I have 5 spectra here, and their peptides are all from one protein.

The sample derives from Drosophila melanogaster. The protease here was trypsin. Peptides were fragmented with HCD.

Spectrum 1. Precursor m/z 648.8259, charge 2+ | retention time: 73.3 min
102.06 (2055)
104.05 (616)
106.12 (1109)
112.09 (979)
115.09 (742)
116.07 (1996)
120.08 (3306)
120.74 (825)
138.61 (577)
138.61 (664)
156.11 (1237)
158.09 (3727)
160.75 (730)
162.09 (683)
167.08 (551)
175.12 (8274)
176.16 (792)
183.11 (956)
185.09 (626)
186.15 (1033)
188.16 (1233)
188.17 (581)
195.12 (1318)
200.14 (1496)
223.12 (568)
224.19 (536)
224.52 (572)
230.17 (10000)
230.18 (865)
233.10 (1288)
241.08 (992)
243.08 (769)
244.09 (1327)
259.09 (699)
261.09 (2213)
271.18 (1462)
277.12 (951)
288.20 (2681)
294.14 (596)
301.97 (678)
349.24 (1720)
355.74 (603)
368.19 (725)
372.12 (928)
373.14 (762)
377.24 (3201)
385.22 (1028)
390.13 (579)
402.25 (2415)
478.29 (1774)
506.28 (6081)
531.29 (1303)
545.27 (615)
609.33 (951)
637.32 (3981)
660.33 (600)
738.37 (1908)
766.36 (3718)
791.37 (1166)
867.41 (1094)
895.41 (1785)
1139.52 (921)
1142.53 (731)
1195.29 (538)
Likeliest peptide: [TMT6plex]-FEMEQ[Deamidated]NLR
Reliability: very strong
Ions assigned:
mz,ion
175.12,y1
288.20,y2
402.25,y3
531.29,y4
660.33,y5
791.37,y6
377.24,b1
506.28,b2
637.32,b3
766.36,b4
895.41,b5
158.09,y1-NH3
271.18,y2-NH3
385.22,y3-NH3
349.24,a1
478.29,a2
609.33,a3
738.37,a4
867.41,a5
233.10,int. EM-CO
241.08,int. EQ[Deamidated]-H2O
243.08,int. EM-H2O
244.09,int. Q[Deamidated]N
259.09,int. EQ[Deamidated]
261.09,int. EM
372.12,int. EME-H2O
373.14,int. EQ[Deamidated]N
390.13,int. EME
102.06,immonium E
104.05,immonium M
112.09,immonium R-NH3
120.08,immonium F
230.17,tag ion

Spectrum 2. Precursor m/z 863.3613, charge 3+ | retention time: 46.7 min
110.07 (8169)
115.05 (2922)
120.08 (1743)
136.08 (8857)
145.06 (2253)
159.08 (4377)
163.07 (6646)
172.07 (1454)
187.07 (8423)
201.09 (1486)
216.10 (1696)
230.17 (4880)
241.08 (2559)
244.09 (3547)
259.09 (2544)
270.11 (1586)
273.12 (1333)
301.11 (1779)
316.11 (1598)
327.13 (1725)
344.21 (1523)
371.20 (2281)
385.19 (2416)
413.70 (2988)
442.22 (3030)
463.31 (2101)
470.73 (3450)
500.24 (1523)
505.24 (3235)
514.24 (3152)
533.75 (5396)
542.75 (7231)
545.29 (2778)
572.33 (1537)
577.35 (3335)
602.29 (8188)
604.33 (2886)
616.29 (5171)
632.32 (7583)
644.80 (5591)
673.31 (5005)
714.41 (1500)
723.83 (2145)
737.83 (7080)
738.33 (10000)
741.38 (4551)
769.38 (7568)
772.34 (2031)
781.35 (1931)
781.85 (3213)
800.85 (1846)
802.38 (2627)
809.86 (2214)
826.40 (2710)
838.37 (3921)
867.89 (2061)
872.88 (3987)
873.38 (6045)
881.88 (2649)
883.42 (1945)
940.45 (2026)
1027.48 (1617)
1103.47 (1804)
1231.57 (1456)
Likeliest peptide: [TMT6plex]-GGSGGSHGGGSGFGGESGGSYGGGEEASG
Reliability: very strong
Ions assigned:
mz,ion
163.07,y2
344.21,b2
545.29,b5
632.32,b6
769.38,b7
385.19,b7 2+
826.40,b8
413.70,b8 2+
883.42,b9
442.22,b9 2+
940.45,b10
470.73,b10 2+
1027.48,b11
514.24,b11 2+
542.75,b12 2+
1231.57,b13
616.29,b13 2+
644.80,b14 2+
673.31,b15 2+
737.83,b16 2+
781.35,b17 2+
809.86,b18 2+
838.37,b19 2+
881.88,b20 2+
145.06,y2-H2O
216.10,y3-H2O
505.24,b11-H2O 2+
533.75,b12-H2O 2+
772.34,b17-H2O 2+
800.85,b18-H2O 2+
872.88,b20-H2O 2+
604.33,a6
741.38,a7
115.05,int. GG
159.08,int. AS
172.07,int. GGG
187.07,int. GE
201.09,int. EA
241.08,int. EE-H2O
244.09,int. GGE
259.09,int. EE
301.11,int. GGGE
316.11,int. GEE
110.07,immonium H
120.08,immonium F
136.08,immonium Y
230.17,tag ion
738.33,b16 2+ 13C
781.85,b17 2+ 13C
873.38,b20-H2O 2+ 13C

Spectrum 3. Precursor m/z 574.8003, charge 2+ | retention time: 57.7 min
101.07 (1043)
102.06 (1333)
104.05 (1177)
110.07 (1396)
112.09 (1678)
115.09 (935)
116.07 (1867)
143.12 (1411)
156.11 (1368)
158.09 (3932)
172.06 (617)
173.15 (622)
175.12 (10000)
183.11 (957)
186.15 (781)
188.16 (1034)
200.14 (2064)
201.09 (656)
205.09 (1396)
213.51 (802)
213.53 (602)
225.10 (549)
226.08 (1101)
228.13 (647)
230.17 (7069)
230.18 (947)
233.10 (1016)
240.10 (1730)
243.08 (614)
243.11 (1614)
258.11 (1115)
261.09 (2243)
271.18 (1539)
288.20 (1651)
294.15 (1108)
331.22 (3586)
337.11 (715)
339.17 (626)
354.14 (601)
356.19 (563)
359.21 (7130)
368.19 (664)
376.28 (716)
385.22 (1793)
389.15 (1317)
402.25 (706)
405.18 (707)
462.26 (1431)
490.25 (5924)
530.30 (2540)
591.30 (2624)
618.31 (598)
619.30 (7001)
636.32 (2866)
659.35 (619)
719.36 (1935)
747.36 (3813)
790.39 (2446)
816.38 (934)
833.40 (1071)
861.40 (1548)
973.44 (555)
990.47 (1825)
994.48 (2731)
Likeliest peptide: [TMT6plex]-EMEQNLR
Reliability: very strong
Ions assigned:
mz,ion
175.12,y1
288.20,y2
402.25,y3
530.30,y4
659.35,y5
790.39,y6
359.21,b1
490.25,b2
619.30,b3
747.36,b4
861.40,b5
158.09,y1-NH3
271.18,y2-NH3
385.22,y3-NH3
331.22,a1
462.26,a2
591.30,a3
719.36,a4
833.40,a5
200.14,int. NL-CO
228.13,int. NL
233.10,int. ME-CO
240.10,int. EQ-H2O
243.08,int. ME-H2O
243.11,int. QN
258.11,int. EQ
261.09,int. ME
356.19,int. QNL
389.15,int. MEQ
101.07,immonium Q
102.06,immonium E
104.05,immonium M
112.09,immonium R-NH3
230.17,tag ion

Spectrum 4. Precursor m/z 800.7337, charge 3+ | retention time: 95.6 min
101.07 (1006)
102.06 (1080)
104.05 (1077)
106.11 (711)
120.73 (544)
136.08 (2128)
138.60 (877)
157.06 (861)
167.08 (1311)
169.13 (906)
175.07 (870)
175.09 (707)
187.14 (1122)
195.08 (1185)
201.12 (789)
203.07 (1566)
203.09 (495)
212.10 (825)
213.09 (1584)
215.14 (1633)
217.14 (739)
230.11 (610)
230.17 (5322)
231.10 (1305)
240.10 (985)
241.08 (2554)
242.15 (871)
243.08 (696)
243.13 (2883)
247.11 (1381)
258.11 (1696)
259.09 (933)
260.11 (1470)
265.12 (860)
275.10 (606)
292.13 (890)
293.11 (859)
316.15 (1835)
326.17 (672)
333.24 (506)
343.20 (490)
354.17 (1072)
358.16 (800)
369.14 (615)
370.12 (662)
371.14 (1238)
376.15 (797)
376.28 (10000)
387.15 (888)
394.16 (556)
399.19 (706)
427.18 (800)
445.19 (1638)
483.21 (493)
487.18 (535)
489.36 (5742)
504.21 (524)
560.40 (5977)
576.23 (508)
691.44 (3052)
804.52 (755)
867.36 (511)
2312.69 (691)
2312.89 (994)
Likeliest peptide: SDLEMQYETLQEELMALK[TMT6plex]
Reliability: very strong
Ions assigned:
mz,ion
376.28,y1
489.36,y2
560.40,y3
691.44,y4
804.52,y5
203.07,b2
316.15,b3
445.19,b4
576.23,b5
867.36,b7
427.18,b4-H2O
175.07,a2
175.09,int. MA-CO
187.14,int. TL-CO
203.09,int. MA
213.09,int. ET-H2O
215.14,int. TL
230.11,int. QE-CO
231.10,int. ET
240.10,int. QE-H2O
241.08,int. EE-H2O
242.15,int. LQ
243.13,int. LE
258.11,int. QE
259.09,int. EE
260.11,int. MQ
265.12,int. YE-CO
275.10,int. YE-H2O
292.13,int. QY
293.11,int. YE
343.20,int. TLQ
358.16,int. DLE
369.14,int. QEE-H2O
376.15,int. YET-H2O
387.15,int. QEE
394.16,int. YET
101.07,immonium Q
102.06,immonium E
104.05,immonium M
136.08,immonium Y
230.17,tag ion

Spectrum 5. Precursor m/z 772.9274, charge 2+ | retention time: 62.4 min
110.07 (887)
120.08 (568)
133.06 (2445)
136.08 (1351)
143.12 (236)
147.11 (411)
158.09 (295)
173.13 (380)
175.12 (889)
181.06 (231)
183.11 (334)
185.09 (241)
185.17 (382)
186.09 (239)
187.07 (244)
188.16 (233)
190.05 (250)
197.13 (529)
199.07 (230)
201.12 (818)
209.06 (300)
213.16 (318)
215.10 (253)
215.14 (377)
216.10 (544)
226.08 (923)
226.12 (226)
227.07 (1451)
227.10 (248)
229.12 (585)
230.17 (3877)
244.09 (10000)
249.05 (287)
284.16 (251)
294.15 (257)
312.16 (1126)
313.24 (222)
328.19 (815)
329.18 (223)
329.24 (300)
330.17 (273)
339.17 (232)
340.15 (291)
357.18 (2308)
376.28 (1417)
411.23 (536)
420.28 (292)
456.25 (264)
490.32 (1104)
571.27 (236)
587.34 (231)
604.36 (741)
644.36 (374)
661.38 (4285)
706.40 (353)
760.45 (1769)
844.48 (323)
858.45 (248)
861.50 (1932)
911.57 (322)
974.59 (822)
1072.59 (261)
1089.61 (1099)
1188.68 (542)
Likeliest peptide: DQIVDLTVGNNK[TMT6plex]
Reliability: very strong
Ions assigned:
mz,ion
376.28,y1
490.32,y2
604.36,y3
661.38,y4
760.45,y5
861.50,y6
974.59,y7
1089.61,y8
1188.68,y9
244.09,b2
357.18,b3
456.25,b4
571.27,b5
587.34,y3-NH3
644.36,y4-NH3
844.48,y6-NH3
1072.59,y8-NH3
226.08,b2-H2O
227.07,b2-NH3
339.17,b3-H2O
340.15,b3-NH3
216.10,a2
329.18,a3
173.13,int. TV-CO
183.11,int. TV-H2O
185.17,int. IV-CO
197.13,int. LT-H2O
201.12,int. TV
213.16,int. IV
215.10,int. VD
215.14,int. LT
229.12,int. DL
312.16,int. DLT-H2O
328.19,int. IVD
330.17,int. DLT
230.17,tag ion

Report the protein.
Keratin, type I cytoskeletal 9 (KRT9, P35527, Homo sapiens).

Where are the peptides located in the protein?
DQIVDLTVGNNK (213-224), FEMEQNLR (243-250), EMEQNLR (244-250), SDLEMQYETLQEELMALK (272-289), GGSGGSHGGGSGFGGESGGSYGGGEEASG (580-608).

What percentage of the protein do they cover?
The peptides cover 67 of the 623 residues, i.e. 11%.